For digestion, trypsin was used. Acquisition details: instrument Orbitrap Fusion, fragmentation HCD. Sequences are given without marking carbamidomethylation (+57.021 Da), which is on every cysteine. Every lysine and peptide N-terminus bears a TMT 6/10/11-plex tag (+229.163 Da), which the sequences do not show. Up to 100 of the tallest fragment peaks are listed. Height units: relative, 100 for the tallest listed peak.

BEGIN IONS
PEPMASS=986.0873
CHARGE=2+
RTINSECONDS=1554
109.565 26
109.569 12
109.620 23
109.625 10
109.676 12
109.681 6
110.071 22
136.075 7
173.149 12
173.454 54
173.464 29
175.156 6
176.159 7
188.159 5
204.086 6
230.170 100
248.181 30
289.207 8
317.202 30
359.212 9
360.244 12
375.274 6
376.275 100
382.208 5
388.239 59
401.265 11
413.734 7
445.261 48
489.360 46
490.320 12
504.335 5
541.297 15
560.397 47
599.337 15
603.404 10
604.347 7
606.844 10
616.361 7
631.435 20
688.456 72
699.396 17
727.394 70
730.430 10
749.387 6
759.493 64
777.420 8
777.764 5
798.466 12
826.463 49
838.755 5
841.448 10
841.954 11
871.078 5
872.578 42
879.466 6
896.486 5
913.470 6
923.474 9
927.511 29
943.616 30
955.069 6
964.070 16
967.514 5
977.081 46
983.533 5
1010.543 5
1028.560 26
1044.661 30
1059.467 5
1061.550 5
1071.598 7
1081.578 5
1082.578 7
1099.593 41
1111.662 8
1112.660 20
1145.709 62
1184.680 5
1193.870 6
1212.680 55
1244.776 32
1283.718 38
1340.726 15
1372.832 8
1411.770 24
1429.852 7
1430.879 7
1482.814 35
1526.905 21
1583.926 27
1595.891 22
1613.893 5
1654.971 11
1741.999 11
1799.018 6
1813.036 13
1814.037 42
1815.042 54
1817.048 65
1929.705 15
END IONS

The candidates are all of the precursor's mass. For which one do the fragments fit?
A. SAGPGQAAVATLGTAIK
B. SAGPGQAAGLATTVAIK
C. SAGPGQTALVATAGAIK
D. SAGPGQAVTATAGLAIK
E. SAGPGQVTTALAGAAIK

(E)

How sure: very strong
Fragment ions:
230.170 intact tag
289.207 a1
317.202 b1
360.244 a2
376.275 y1
382.208 internal-PGQV
388.239 b2
445.261 b3
489.360 y2
560.397 y3
599.337 b5
631.435 y4
688.456 y5
699.396 a6
727.394 b6
759.493 y6
798.466 a7
826.463 b7
872.578 y7
927.511 b8
943.616 y8
977.081 parent-H2O^2
1010.543 b9-H2O
1028.560 b9
1044.661 y9
1071.598 a10
1081.578 b10-H2O
1082.578 b10-NH3
1099.593 b10
1145.709 y10
1184.680 a11
1212.680 b11
1244.776 y11
1283.718 b12
1340.726 b13
1372.832 y12
1411.770 b14
1429.852 y13
1482.814 b15
1526.905 y14
1583.926 y15
1595.891 b16
1654.971 y16